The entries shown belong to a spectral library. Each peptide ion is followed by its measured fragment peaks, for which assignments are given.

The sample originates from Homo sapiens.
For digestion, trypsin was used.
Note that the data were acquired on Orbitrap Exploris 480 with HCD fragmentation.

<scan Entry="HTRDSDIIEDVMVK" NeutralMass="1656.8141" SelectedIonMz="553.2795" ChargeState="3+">
<mz>120.081 129.102 130.086 136.076 143.118 147.113 159.092 175.119 183.113 186.124 187.144 189.087 201.124 214.155 215.139 217.082 227.296 228.134 243.134 244.166 245.077 246.182 255.625 260.197 293.113 347.649 356.654 359.120 377.222 399.199 404.191 413.196 430.229 445.277 469.738 476.290 521.312 530.331 534.260 547.276 582.771 583.271 591.319 591.773 608.342 627.810 634.280 641.308 653.291 712.303 720.359 721.424 760.431 760.885 766.373 825.386 833.445 862.391 879.457 890.478 906.495 993.503 1073.546 1157.218</mz>
<h>0.115 0.298 0.198 0.224 0.058 0.365 0.061 0.069 0.056 0.056 0.144 0.048 0.095 0.052 0.085 0.071 1.000 0.213 0.058 0.184 0.064 0.150 0.066 0.076 0.087 0.102 0.686 0.052 0.076 0.090 0.062 0.250 0.059 0.054 0.149 0.121 0.113 0.047 0.076 0.265 0.065 0.072 0.104 0.671 0.066 0.068 0.066 0.230 0.088 0.162 0.278 0.069 0.058 0.107 0.165 0.230 0.115 0.108 0.108 0.063 0.062 0.053 0.047 0.050</h>
<assignment>"" "y1-H2O" "y1-NH3" "" "" "y1" "" "" "" "" "" "" "" "" "IE-CO internal" "ED-CO internal" "" "" "IE internal" "" "ED internal" "y2" "b4²⁺" "" "" "b6-H2O²⁺" "b6²⁺" "" "y3" "" "b7-H2O²⁺" "b7²⁺" "" "" "b8²⁺" "y4" "" "" "b9²⁺" "p-H2O³⁺" "b10-H2O²⁺" "b10-H2O²⁺ M+1" "y5" "b10²⁺" "" "" "" "b11²⁺" "" "b6" "y6" "" "" "y13²⁺" "" "b7" "y7" "" "" "" "" "" "" ""</assignment>
</scan>
Chance of being right: 0.99